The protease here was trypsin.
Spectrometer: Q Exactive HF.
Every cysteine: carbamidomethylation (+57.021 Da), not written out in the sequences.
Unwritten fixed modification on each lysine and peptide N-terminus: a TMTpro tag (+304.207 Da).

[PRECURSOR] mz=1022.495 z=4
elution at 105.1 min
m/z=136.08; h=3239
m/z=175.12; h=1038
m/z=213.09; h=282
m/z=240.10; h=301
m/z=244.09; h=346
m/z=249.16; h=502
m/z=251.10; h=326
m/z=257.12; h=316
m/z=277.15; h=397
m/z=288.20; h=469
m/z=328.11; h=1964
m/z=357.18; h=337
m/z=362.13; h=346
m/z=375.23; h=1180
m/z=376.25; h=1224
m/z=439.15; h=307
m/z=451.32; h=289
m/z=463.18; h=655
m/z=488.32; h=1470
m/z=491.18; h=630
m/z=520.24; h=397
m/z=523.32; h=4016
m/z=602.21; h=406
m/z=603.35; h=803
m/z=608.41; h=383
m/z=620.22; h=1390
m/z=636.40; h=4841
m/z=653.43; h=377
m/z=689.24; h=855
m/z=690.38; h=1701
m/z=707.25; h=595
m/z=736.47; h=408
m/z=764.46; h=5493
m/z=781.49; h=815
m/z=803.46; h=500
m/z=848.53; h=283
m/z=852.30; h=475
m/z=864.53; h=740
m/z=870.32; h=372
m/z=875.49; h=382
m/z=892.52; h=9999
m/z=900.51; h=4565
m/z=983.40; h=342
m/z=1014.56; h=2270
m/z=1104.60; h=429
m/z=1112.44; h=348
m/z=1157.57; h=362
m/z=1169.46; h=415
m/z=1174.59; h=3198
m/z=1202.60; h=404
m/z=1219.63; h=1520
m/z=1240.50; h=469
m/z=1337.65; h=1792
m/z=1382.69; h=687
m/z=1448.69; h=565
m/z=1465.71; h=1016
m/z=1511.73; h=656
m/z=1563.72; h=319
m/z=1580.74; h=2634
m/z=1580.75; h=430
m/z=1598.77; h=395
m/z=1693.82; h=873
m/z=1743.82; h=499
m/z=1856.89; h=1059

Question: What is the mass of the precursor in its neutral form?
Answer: 4085.951 Da. Working: subtract the proton mass 1.00728 from the m/z, then multiply by 4.

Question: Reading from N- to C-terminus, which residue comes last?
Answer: R, that is, arginine.

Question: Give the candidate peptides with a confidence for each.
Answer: {"AFLQQPDDYESYLEGAVYIDQYCNPLSDISLR": "near certain"}

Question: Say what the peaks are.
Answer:
175.12  y1
288.20  y2
375.23  y3
488.32  y4
603.35  y5
690.38  y6
803.46  y7
900.51  y8
1014.56  y9
1174.59  y10
1337.65  y11
1465.71  y12
1580.74  y13
1693.82  y14
1856.89  y15
376.25  b1
523.32  b2
636.40  b3
764.46  b4
892.52  b5
1104.60  b7
1219.63  b8
1382.69  b9
1511.73  b10
1598.77  b11
1157.57  y10-NH3
1448.69  y12-NH3
1563.72  y13-NH3
875.49  b5-NH3
1202.60  b8-NH3
1580.75  b11-H2O
1743.82  b12-H2O
608.41  a3
736.47  a4
864.53  a5
213.09  int. PD
244.09  int. DQ
249.16  int. YL-CO
251.10  int. SY
257.12  int. QQ
277.15  int. YL
328.11  int. PDD
357.18  int. IDQ
491.18  int. PDDY
520.24  int. YIDQ
620.22  int. PDDYE
707.25  int. PDDYES
136.08  immonium Y

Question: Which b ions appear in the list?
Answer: b1, b2, b3, b4, b5, b7, b8, b9, b10 and b11.

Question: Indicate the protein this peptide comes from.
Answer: F-box only protein 21 (Predicted) (Fbxo21, A6J1M6), residues 196 to 227.

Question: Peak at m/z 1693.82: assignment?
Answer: The ion y14 gives the peak at m/z 1693.82; it corresponds to the last 14 residues (IDQYCNPLSDISLR), charge 1+.

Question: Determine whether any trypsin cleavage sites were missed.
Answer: Count: 0.